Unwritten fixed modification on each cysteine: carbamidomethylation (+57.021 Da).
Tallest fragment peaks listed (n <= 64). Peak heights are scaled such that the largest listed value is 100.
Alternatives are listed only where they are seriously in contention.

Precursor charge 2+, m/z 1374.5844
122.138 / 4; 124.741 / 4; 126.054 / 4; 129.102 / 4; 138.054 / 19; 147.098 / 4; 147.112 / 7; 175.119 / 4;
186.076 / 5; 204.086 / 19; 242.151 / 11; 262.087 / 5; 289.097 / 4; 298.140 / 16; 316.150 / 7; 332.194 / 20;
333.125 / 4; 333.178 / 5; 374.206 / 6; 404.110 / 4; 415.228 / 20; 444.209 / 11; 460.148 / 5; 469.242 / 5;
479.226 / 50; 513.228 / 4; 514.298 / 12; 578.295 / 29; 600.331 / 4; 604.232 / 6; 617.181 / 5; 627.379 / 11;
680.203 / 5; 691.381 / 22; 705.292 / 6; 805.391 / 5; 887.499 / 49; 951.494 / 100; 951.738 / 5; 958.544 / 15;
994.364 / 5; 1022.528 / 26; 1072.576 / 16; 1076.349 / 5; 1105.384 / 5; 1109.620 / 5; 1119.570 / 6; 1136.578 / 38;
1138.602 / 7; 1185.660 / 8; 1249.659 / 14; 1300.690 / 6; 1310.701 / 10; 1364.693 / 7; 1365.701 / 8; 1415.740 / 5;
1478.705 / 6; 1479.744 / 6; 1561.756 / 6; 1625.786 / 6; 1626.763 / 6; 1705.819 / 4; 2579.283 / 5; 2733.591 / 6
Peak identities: 129.102 y1-H2O | 147.112 y1 | 242.151 LQ internal | 262.087 CT internal | 289.097 QC internal | 298.140 b3-H2O | 316.150 b3 | 332.194 y3 | 333.125 M[Oxidation]GQ internal | 374.206 PYL internal | 415.228 y4-CH4SO | 444.209 b4 | 479.226 y4 | 514.298 y5-CH4SO | 578.295 y5 | 604.232 b5 | 627.379 y6-CH4SO | 691.381 y6 | 705.292 b6 | 887.499 y8-CH4SO | 951.494 y8 | 994.364 b8 | 1022.528 y9 | 1072.576 y10-CH4SO | 1105.384 b9-H2O | 1119.570 y10-NH3 | 1136.578 y10 | 1185.660 y11-CH4SO | 1249.659 y11 | 1300.690 y12-CH4SO | 1364.693 y12 | 1365.701 y12 isotope | 1478.705 y13 | 1625.786 y14
Leading candidate: DSLQCTCEEM[Oxidation]NDINAPYLVM[Oxidation]GQK - confident
Error: -0.2 ppm; Matched intensity: 74%; Bond coverage: 17 of 22; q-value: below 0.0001; Protein match: Secreted frizzled-related protein 2 (SFRP2, Q96HF1); Taxon: Homo sapiens

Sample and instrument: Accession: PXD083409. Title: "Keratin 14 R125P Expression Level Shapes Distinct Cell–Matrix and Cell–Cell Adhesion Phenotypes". The sample was prepared from Homo sapiens. Sample conditions: material: integrin adhesion complexes from keratinocytes; time: 72 h culture; extract: DTBP-crosslinked integrin adhesion complex isolation, in-gel trypsin digestion. Digestion was done with trypsin. Recorded on Q Exactive HF.